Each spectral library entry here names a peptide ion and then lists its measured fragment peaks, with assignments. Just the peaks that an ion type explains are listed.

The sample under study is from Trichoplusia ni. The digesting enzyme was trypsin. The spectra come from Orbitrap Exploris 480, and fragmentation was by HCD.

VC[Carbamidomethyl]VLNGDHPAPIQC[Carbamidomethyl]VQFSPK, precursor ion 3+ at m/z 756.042
129.10 91 y_1-H2O
226.16 123 y_2-H2O
232.11 460 a_2
244.17 494 y_2
260.11 999 b_2
331.20 174 y_3
359.18 195 b_3
478.27 175 y_4
602.31 80 y_10²⁺
606.33 104 y_5
865.43 167 y_7
897.94 118 y_16²⁺
954.48 380 y_17²⁺
954.98 545 y_17²⁺ M+1
993.49 176 y_8
995.51 133 y_18-NH3²⁺
1004.02 313 y_18²⁺
1084.03 124 y_19²⁺
1203.63 347 y_10
1371.71 458 y_12
Confidence in the match: near certain

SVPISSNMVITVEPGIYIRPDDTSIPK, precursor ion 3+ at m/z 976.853
129.10 99 y_1-H2O
147.11 108 y_1
159.11 235 a_2
183.15 465 internal-PI-CO
187.11 78 b_2
201.12 50 internal-IS
211.15 228 internal-PI
226.16 136 y_2-H2O
244.17 999 y_2
280.17 50 internal-PIS-H2O
284.16 91 b_3
289.12 54 internal-SSN
298.18 201 internal-PIS
333.13 38 internal-SNM
345.16 36 internal-NMV
385.21 44 internal-PISS
420.16 81 internal-SSNM
432.19 37 internal-SNMV
499.25 82 internal-PISSN
545.33 95 y_5
630.30 180 internal-PISSNM
660.36 36 y_6
786.43 219 y_14²⁺
850.95 73 y_15²⁺
900.49 88 y_16²⁺
914.83 67 y_25³⁺
915.16 124 y_25³⁺ M+1
951.01 235 y_17²⁺
1007.55 274 y_18²⁺
1057.09 140 y_19²⁺
1122.61 54 y_20²⁺
1179.63 41 y_21²⁺
1266.66 95 y_23²⁺
1267.17 174 y_23²⁺ M+1
1304.69 53 y_11
1571.85 342 y_14
1700.90 111 y_15
1799.97 45 y_16
1901.02 97 b_18
2014.09 39 y_18
Confidence in the match: near certain

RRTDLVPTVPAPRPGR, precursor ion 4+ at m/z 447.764
141.10 31 internal-PA-CO
157.11 25 b_2²⁺
169.10 28 internal-PA
171.11 27 internal-PT-CO
175.12 47 y_1
181.10 60 internal-PT-H2O
199.11 72 internal-PT
265.15 999 b_4²⁺
280.17 57 b_7³⁺
283.17 25 y_5-NH3²⁺
291.68 28 y_5²⁺
298.18 17 internal-VPT
321.69 147 b_5²⁺
329.19 53 y_3
349.88 87 y_10³⁺
367.21 20 y_7-NH3²⁺
371.22 163 b_6²⁺
375.72 158 y_7²⁺
425.26 49 y_8²⁺
443.26 22 p-H2O⁴⁺
461.27 50 b_8-H2O²⁺
470.27 158 b_8²⁺
475.78 64 y_9²⁺
512.26 105 b_4-NH3
515.30 19 y_10-H2O²⁺
515.80 27 y_10-NH3²⁺
519.81 105 b_9²⁺
524.31 728 y_10²⁺
544.65 18 y_15³⁺
544.99 20 y_15³⁺ M+1
565.32 103 y_5-NH3
573.84 72 y_11²⁺
582.35 25 y_5
603.86 21 b_11²⁺
625.35 96 b_5-NH3
630.39 165 y_12²⁺
636.36 23 y_6-NH3
724.42 42 b_6-NH3
733.41 125 y_7-NH3
738.43 19 y_14²⁺
741.44 26 b_6
750.44 140 y_7
Confidence in the match: near certain

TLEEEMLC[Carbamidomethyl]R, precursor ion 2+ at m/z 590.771
158.09 51 y_1-NH3
175.12 385 y_1
187.15 999 a_2
197.13 680 b_2-H2O
215.14 634 b_2
318.13 50 y_2-NH3
335.15 80 y_2
448.24 111 y_3
579.28 152 y_4
708.32 204 y_5
837.36 335 y_6
948.40 117 y_7-H2O
966.41 779 y_7
Confidence in the match: near certain

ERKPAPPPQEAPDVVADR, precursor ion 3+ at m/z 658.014
175.12 255 y_1
195.11 203 internal-PP
331.20 257 b_6-H2O²⁺
340.20 354 b_6²⁺
379.72 135 b_7-H2O²⁺
386.21 302 y_7²⁺
388.73 501 b_7²⁺
437.25 134 b_8²⁺
460.25 134 y_4
501.28 204 b_9²⁺
554.34 220 a_5
559.32 417 y_5
565.80 251 b_10²⁺
566.31 262 b_10²⁺ M+1
582.34 402 b_5
598.80 137 y_11²⁺
647.33 319 y_12²⁺
674.35 130 y_6
679.40 324 b_6
771.40 999 y_7
842.44 367 y_8
971.49 361 y_9
1082.52 190 y_10-NH3
1099.55 125 y_10
1196.60 676 y_11
1293.66 204 y_12
Confidence in the match: near certain

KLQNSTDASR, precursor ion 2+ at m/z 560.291
175.12 206 y_1
333.19 486 y_3
430.70 203 y_8-H2O²⁺
551.78 315 p-NH3²⁺
636.30 283 y_6
750.35 623 y_7
861.38 371 y_8-NH3
878.41 999 y_8
991.49 805 y_9
Confidence in the match: near certain